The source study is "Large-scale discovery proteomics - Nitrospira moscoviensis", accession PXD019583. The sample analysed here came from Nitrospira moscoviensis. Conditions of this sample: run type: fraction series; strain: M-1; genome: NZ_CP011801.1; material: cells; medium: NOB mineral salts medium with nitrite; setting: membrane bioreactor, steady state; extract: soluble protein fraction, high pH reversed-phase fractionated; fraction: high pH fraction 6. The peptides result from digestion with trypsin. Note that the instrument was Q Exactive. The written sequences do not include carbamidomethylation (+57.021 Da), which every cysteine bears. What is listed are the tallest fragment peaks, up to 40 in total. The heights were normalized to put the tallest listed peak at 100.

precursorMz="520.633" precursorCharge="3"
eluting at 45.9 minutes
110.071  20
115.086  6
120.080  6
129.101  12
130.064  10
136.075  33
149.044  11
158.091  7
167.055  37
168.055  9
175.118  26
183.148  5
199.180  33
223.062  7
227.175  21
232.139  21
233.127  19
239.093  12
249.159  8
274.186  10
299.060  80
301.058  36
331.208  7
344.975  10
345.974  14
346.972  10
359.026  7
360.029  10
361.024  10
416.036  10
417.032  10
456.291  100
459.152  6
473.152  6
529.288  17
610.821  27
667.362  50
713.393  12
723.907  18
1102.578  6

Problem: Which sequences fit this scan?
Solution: ILLYTSRPIAAEGR
P(correct): 0.99

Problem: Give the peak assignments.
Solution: 175.118 y1, 232.139 y2, 713.393 y7, 529.288 y10(2+), 610.821 y11(2+), 667.362 y12(2+), 723.907 y13(2+), 227.175 b2, 158.091 y1-NH3, 199.180 a2, 136.075 imm. Y

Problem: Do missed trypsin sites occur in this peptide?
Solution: Missed sites: 0.

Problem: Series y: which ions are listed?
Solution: y1, y2, y7, y10, y11, y12 and y13.

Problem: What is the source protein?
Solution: Ribosomal RNA small subunit methyltransferase G (rsmG, A0A0K2G6Z8), residues 171 to 184.

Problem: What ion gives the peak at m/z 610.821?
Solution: m/z 610.821, ion y11(2+), the last 11 residues (YTSRPIAAEGR), charge 2+.